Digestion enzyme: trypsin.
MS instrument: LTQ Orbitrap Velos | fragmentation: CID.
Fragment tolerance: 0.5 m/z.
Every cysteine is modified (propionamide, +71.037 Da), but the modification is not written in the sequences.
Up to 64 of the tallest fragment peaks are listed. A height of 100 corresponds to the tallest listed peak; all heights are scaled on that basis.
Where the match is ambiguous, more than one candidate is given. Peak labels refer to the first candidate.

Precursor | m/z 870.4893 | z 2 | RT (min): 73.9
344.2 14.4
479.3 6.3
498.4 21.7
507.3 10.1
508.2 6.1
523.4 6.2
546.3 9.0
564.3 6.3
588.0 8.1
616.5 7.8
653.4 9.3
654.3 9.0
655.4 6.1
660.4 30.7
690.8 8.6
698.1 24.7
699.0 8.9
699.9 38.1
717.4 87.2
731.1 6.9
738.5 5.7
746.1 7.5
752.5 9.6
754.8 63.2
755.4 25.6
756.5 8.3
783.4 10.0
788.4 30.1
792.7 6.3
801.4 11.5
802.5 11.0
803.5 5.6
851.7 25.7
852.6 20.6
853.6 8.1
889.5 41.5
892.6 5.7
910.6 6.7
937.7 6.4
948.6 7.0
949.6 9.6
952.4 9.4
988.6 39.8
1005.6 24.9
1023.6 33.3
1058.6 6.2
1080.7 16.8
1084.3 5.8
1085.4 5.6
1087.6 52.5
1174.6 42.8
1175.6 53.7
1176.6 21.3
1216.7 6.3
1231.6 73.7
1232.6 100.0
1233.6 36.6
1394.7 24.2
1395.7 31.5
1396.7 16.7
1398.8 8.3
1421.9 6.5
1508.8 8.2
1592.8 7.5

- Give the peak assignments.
  523.4  b5-NH3
546.3  y5-NH3
653.4  b6
660.4  y6
699.9  y14++
717.4  y7
752.5  b7
788.4  y8
851.7  b8
889.5  y9
988.6  y10
1005.6  b10-H2O
1023.6  b10
1080.7  b11
1087.6  y11
1398.8  y14
1421.9  b14
1508.8  b15

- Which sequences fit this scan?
  LDIPTIVVTAGPMLSGR
Posterior probability: 99%
Close rivals: none in contention

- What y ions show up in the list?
  y6, y7, y8, y9, y10, y11 and y14.

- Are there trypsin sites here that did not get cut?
  No site was missed.

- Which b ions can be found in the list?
  b6, b7, b8, b10, b11, b14 and b15.